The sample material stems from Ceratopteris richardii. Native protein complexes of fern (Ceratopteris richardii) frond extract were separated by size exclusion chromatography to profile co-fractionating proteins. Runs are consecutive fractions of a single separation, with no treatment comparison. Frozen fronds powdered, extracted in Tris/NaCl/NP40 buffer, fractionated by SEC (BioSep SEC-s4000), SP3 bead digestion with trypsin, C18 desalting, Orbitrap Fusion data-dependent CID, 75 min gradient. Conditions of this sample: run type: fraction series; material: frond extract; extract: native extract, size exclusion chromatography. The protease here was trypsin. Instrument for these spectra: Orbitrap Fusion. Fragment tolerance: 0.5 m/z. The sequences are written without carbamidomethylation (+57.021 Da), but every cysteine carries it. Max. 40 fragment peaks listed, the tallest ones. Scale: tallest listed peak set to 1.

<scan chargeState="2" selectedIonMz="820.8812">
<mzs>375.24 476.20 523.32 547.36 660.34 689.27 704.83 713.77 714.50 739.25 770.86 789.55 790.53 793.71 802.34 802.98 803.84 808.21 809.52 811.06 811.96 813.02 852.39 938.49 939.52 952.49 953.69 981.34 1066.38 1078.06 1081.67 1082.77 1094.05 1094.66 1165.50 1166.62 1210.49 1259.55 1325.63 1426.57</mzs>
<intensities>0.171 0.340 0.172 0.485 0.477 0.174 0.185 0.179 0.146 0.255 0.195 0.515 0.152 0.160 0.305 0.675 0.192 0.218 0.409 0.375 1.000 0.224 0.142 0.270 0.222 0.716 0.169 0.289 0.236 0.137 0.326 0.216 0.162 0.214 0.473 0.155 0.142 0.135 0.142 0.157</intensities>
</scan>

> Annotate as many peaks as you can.
375.24 y3, 476.20 y4, 547.36 y5, 660.34 y6, 789.55 y7, 952.49 y8, 1081.67 y9, 1210.49 y10, 1325.63 y11, 1426.57 y12, 713.77 y12(2+), 689.27 b6, 852.39 b7, 981.34 b8, 1094.66 b9, 1165.50 b10, 811.96 p-H2O(2+), 790.53 y7 13C, 953.69 y8 13C, 1082.77 y9 13C, 1166.62 b10 13C

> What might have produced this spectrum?
VDTDEEYELATDLK
Estimated confidence: 0.99

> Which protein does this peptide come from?
Thioredoxin domain-containing protein (KP509_36G062900, A0A8T2QDT4), residues 126 to 139.